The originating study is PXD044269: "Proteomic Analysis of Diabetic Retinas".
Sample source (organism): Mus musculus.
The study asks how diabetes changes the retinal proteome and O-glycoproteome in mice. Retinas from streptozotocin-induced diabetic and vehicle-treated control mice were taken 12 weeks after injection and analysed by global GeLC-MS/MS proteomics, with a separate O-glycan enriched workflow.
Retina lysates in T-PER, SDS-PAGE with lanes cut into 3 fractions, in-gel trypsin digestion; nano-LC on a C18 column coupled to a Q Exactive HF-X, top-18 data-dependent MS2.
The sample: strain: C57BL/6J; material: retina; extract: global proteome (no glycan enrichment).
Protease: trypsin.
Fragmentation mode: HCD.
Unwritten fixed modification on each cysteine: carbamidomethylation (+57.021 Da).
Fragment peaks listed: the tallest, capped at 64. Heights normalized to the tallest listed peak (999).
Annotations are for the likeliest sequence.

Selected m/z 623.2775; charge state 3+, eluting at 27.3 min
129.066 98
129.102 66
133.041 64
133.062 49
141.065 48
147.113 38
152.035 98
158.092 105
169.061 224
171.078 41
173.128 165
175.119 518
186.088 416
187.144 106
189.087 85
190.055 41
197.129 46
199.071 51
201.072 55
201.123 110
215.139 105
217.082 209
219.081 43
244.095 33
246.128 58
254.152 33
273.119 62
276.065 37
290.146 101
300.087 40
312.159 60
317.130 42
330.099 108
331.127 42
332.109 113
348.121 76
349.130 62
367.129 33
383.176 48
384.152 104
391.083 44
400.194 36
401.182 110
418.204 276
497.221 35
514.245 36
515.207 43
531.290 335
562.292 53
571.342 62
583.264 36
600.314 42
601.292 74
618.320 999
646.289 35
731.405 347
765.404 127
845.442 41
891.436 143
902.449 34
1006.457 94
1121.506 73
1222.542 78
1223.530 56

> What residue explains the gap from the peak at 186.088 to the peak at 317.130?
Measured gap 131.042 versus residue mass 131.040: a match to methionine (M).

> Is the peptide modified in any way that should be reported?
The answer is no.

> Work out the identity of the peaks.
y1+ 175.119
y2+ 290.146
y3+ 418.204
y4+ 531.290
y5+ 618.320
y6+ 731.405
y7+ 891.436
y8+ 1006.457
y9+ 1121.506
y10+ 1222.542
b2+ 186.088
b3+ 317.130
b6+ 646.289
y2-NH3+ 273.119
y3-H2O+ 400.194
y3-NH3+ 401.182
y5-H2O+ 600.314
y5-NH3+ 601.292
b2-NH3+ 169.061
a2+ 158.092
internal LS-CO 173.128
internal IT-CO 187.144
internal SE-CO 189.087
internal IT-H2O 197.129
internal SE-H2O 199.071
internal MS-H2O 201.072
internal LS 201.123
internal IT 215.139
internal SE 217.082
internal MS 219.081
internal QD 244.095
internal DC 276.065
internal TDD 332.109
internal MSE 348.121
immonium C(cam) 133.041

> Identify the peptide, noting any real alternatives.
GQMSEITDDCLSLQDR
Estimated probability: 99%

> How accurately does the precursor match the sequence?
Error in ppm: +1.0 (calculated m/z 623.2769).